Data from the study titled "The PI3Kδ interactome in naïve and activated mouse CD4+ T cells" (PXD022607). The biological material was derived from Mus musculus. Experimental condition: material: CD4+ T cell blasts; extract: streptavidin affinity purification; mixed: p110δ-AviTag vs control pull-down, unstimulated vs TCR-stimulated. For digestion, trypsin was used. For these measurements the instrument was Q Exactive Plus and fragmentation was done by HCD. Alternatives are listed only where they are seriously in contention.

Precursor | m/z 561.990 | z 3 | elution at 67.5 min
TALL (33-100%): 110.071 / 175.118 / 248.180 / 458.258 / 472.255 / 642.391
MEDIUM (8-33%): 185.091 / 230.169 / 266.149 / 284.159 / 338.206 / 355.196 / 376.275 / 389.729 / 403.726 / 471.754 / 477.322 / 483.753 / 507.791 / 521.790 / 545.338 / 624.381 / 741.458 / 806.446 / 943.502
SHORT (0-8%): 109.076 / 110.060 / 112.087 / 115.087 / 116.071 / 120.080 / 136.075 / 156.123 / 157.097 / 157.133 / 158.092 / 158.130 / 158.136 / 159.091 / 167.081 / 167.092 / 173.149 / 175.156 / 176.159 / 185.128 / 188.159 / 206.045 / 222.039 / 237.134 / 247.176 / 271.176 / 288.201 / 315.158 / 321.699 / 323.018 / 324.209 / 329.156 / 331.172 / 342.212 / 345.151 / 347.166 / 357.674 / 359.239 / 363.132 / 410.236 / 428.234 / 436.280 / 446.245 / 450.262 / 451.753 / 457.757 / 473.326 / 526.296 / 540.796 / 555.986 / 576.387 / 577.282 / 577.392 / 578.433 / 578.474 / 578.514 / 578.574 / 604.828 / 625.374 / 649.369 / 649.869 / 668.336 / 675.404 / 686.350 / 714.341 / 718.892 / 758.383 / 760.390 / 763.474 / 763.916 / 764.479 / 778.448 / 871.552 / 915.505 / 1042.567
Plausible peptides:
1) [TMT6plex]-LGELVHNGC[Carbamidomethyl]VK[TMT6plex] - about even, 55%
Precursor neutral mass: 1682.948 Da
Peak assignments:
ion	m/z
imm(H)	110.071
intact tag	230.169
y1	376.275
y5^2+	403.726
y6^2+	472.255
y7^2+	521.790
parent-H2O^3+	555.986
b4-H2O	624.381
b4	642.391
b5	741.458
y5	806.446
y6	943.502
y7	1042.567